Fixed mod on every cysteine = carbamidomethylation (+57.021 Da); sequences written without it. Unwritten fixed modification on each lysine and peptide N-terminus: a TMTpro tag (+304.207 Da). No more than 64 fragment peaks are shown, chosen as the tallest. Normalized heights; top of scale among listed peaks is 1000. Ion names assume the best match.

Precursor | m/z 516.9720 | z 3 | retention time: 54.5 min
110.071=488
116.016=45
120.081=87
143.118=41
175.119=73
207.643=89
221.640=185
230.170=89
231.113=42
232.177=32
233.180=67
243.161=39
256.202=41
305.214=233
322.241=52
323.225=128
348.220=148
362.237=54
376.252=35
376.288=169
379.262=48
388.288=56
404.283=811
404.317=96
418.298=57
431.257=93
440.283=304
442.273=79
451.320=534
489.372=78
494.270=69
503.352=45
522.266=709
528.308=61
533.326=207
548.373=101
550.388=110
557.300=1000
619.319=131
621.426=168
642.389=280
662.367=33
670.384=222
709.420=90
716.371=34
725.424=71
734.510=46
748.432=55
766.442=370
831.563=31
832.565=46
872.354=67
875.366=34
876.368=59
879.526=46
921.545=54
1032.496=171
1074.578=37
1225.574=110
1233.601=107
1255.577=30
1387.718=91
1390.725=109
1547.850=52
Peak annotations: y1 451.32, y3 709.42, y4 766.44, y5 879.53, b1 442.27, b1++ 221.64, b2 557.30, b3 670.38, y4-H2O 748.43, y5-H2O++ 431.26, a3 642.39, imm(H) 110.07, imm(F) 120.08, cleaved tag 305.21
First choice: HDIIGE[Dehydrated]FK (probable)
Theoretical neutral mass: 1547.8957 Da
Error: -1.0 ppm
Share of listed intensity explained: 41%
Bonds covered: 6 of 7
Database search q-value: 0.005
Species: Rattus norvegicus
Measured neutral mass: 1547.894 Da

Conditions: The sample was taken from Rattus norvegicus. Sample details: material: hippocampus; time: aged (70 weeks old at start); tmt mix: ethanol gavage and water gavage rats; fraction: 10. Peptides were generated by digestion with trypsin. Instrument: Q Exactive HF.